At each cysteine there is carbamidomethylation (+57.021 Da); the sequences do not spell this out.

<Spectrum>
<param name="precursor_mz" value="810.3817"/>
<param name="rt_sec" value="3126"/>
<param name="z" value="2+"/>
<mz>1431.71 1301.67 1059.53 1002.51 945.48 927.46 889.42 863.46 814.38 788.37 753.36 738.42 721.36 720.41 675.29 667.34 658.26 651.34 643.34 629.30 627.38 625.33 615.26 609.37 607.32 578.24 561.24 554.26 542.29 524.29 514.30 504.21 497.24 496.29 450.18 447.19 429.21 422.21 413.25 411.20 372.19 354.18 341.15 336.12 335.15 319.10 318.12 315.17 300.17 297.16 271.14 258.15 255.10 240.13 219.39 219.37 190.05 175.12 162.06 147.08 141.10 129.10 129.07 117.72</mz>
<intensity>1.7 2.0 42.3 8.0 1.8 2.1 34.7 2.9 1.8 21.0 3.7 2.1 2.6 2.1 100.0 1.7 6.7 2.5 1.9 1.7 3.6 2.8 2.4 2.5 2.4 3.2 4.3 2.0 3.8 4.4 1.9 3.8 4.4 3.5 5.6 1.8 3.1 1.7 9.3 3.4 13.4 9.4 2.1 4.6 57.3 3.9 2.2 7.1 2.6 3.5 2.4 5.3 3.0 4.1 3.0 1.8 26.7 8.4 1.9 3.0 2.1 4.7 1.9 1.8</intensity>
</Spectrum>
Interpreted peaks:
175.12: y1
335.15: y2
450.18: y3
578.24: y4
675.29: y5
788.37: y6
889.42: y7
1002.51: y8
1059.53: y9
1301.67: y10
651.34: y10^2
190.05: b1
319.10: b2
561.24: b3
945.48: b7
318.12: y2-17
658.26: y5-17
255.10: b2-64
497.24: b3-64
554.26: b4-64
667.34: b5-64
814.38: b6-18
927.46: b7-18
162.06: a1
300.17: internal K[+114.0429]G
341.15: internal PQD
354.18: internal EK[+114.0429]-18
372.19: internal EK[+114.0429]
411.20: internal EK[+114.0429]G-18
413.25: internal K[+114.0429]GL
429.21: internal EK[+114.0429]G
514.30: internal K[+114.0429]GLT
542.29: internal EK[+114.0429]GL
Likeliest peptide: [+42.0106]-M[+15.9949]EK[+114.0429]GLTLPQDCR
How sure: 0.99
Not ruled out: none close
Modifications: acetylation on the N-terminus, oxidation on M1 and a diglycine remnant of ubiquitin on K3
Chemical formula: C65H110N20O24S2
Theoretical neutral mass: 1618.7443 Da
Mass error: +2.8 ppm
Matched intensity: 81%
Source protein: Carbohydrate sulfotransferase 3 (CHST3, Q7LGC8)
Protein positions: 1-12
Organism: Homo sapiens
Measured neutral mass: 1618.749 Da

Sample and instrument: Derived from Homo sapiens. Experimental condition: strain: U2OS; material: cells; treatment: MG132 (proteasome inhibitor); dose: 10 µM; time: 4 h; medium: DMEM with 10% fetal bovine serum; extract: diGly (K-ε-GG) antibody enrichment; fraction: pool P1. Proteins were proteolysed with trypsin. Fragment spectra were generated by HCD and measured on Q Exactive.